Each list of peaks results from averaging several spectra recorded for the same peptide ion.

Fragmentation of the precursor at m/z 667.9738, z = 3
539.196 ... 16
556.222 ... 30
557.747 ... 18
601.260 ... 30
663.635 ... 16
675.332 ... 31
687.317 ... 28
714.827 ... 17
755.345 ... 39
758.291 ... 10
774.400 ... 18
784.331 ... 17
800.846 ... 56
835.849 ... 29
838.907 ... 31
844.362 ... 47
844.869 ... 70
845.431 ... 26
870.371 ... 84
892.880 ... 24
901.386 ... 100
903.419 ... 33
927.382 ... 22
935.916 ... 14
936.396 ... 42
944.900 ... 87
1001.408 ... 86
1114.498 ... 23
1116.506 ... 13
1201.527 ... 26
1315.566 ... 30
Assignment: LSNSGDLNSLMDDDKYSK
Chance of being right: 99%
Not ruled out: none close
Modified residues: none
Molecular formula: C82H132N22O34S
Intensity explained: 79%
Order not shown by the fragments: G5-D6, D13-K18
Ions assigned: y6 = 755.345, y7 = 870.371, y8 = 1001.408, y9 = 1114.498, y9^2 = 557.747, y10 = 1201.527, y10^2 = 601.260, y11 = 1315.566, y12^2 = 714.827, y14^2 = 800.846, y15^2 = 844.362, y16^2 = 901.386, y17^2 = 944.900, b7 = 687.317, y15-NH3^2 = 835.849, y16-NH3^2 = 892.880, y17-NH3^2 = 936.396, b6-H2O = 556.222, b8-NH3 = 784.331, y15^2 iso1 = 844.869

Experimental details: The sample analysed here came from Zea mays. Note that fragmentation was by CID.